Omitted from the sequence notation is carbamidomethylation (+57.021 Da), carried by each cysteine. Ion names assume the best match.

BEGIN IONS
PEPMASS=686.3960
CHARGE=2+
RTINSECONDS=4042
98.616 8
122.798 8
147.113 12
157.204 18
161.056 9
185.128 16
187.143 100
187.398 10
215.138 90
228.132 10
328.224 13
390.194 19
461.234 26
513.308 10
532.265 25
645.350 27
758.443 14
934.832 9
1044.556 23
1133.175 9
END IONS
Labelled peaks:
- 147.113: y1
- 390.194: y3
- 461.234: y4
- 532.265: y5
- 645.350: y6
- 758.443: y7
- 1044.556: y10
- 215.138: b2
- 328.224: b3
- 187.143: a2
- 185.128: int(IA)
Putative peptide: TLIASQILAANEK (confidence 99%)
Modifications: none | Molecular formula: C60H106N16O20 | Theoretical neutral mass: 1370.7769 Da | Precursor error: +0.4 ppm | Explained intensity: 80% | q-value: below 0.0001 | Taxon: Streptococcus pneumoniae | Order taken from the database: T1-L2, A4-Q6, N11-E12

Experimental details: The study covers Streptococcus pneumoniae TIGR4 and Streptococcus pneumoniae D39. Recorded for this sample: strain: D39; genotype: wild type; material: cell lysate; extract: size-exclusion fractions 4-5, >10 kDa, SDS-PAGE band. For digestion, trypsin was used. Instrument = Q Exactive HF.